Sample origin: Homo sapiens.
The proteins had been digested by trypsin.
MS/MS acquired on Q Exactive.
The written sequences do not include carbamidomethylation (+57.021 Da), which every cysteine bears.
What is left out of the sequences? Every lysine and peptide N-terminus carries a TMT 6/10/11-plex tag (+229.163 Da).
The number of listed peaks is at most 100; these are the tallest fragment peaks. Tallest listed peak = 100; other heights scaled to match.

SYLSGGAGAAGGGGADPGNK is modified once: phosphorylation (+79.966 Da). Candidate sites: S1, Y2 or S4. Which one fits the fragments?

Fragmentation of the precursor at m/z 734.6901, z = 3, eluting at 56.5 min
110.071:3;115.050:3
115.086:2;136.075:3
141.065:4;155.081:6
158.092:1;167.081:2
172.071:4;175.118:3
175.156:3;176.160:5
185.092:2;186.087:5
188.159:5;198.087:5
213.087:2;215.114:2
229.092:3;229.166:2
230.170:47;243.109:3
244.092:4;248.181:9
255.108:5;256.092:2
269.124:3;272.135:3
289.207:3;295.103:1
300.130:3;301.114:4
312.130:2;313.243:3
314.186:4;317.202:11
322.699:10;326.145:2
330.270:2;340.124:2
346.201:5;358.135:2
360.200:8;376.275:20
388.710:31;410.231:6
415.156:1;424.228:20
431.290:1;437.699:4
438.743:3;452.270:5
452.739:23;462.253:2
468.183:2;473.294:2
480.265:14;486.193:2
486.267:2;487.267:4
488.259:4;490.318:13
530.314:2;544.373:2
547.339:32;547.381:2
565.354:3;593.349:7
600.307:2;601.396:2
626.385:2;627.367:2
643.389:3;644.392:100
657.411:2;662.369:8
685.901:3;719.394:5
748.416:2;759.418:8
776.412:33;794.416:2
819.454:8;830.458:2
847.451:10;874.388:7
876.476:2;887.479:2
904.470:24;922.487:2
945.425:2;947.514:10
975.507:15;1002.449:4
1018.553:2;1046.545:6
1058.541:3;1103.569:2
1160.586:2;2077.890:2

Supporting ion data: b2 at 480.265 and b3 at 593.349. Fit: S4, not Y2. Compatible with b1 at 317.202, b2 at 480.265 and b3 at 593.349: S4. Not compatible: S1. The site turns out to be S4: SYLS[+79.9663]GGAGAAGGGGADPGNK.

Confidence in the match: firm
Fragment assignments:
  115.05 internal GG
  136.08 Y immonium
  155.08 internal PG
  172.07 internal GN
  185.09 internal DP-28
  186.09 internal GGA
  213.09 internal DP
  229.09 internal GGGG
  230.17 whole tag
  243.11 internal GGAG
  244.09 internal GAD
  269.12 internal PGN
  289.21 a1
  301.11 internal GGAD
  314.19 y4-17^2+
  317.20 b1
  322.70 y4^2+
  376.28 y1
  452.27 a2
  462.25 b2-18
  473.29 y2-17
  480.27 b2
  490.32 y2
  530.31 y3-17
  547.34 y3
  565.35 a3
  593.35 b3
  626.39 y4-18
  627.37 y4-17
  644.39 y4
  662.37 b4-98
  719.39 b5-98
  759.42 y5
  776.41 b6-98
  830.46 y6
  847.45 b7-98
  874.39 b6
  887.48 y7
  904.47 b8-98
  945.43 b7
  975.51 b9-98
  1002.45 b8
  1046.55 b10-98
  1058.54 y10
  1103.57 b11-98
  1160.59 b12-98